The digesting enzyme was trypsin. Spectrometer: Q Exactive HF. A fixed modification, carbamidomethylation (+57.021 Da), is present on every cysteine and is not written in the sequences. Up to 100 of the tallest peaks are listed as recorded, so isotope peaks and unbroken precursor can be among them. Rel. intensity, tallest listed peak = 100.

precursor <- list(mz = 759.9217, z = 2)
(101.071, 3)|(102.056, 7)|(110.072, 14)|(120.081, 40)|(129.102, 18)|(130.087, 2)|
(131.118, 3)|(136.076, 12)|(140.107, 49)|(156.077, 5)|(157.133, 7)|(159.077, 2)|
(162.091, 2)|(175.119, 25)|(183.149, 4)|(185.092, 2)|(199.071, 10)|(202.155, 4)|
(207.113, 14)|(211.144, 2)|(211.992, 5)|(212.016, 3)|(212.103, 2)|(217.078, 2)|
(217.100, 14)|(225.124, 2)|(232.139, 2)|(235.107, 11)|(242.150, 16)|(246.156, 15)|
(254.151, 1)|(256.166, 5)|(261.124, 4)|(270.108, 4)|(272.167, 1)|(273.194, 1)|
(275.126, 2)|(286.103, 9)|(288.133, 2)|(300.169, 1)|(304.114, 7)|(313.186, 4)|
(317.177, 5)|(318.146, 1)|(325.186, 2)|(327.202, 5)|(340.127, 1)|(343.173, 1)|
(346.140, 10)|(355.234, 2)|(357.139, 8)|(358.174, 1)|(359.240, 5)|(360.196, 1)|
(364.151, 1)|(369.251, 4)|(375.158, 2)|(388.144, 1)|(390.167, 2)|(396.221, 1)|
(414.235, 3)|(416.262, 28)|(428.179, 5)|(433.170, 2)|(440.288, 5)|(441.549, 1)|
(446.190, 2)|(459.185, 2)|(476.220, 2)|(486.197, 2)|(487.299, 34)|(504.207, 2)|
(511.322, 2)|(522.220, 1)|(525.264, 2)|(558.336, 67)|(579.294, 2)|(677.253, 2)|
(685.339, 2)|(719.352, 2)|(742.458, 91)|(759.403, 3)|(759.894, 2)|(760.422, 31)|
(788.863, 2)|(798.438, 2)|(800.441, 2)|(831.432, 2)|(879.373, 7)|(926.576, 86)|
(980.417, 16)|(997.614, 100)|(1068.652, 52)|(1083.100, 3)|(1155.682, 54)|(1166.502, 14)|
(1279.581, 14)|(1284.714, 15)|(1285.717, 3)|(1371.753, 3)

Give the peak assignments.
175.119 y1 +R | 246.156 y2 +A | 359.240 y3 +L | 416.262 y4 +G | 487.299 y5 +A | 558.336 y6 +A | 742.458 y7 +K[Propionyl] | 926.576 y8 +K[Propionyl] | 997.614 y9 +A | 1068.652 y10 +A | 1155.682 y11 +S | 1371.753 y13 +SE | 235.107 b2 +FS | 364.151 b3 +E | 522.220 b5 +SA | 217.100 b2-18 | 346.140 b3-18 | 433.170 b4-18 | 504.207 b5-18 | 207.113 a2 | 159.077 SA internal | 242.150 AGL internal | 256.166 AK[Propionyl] internal | 286.103 SES-18 internal | 304.114 SES internal | 313.186 AAGL internal | 327.202 AAK[Propionyl] internal | 369.251 K[Propionyl]K[Propionyl] internal | 414.235 SAAK[Propionyl] internal | 440.288 AK[Propionyl]K[Propionyl] internal | 511.322 AAK[Propionyl]K[Propionyl] internal | 102.056 E immonium | 120.081 F immonium

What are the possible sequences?
FSESAAK[Propionyl]K[Propionyl]AAGLAR
Match confidence: probable
Alternatives: none found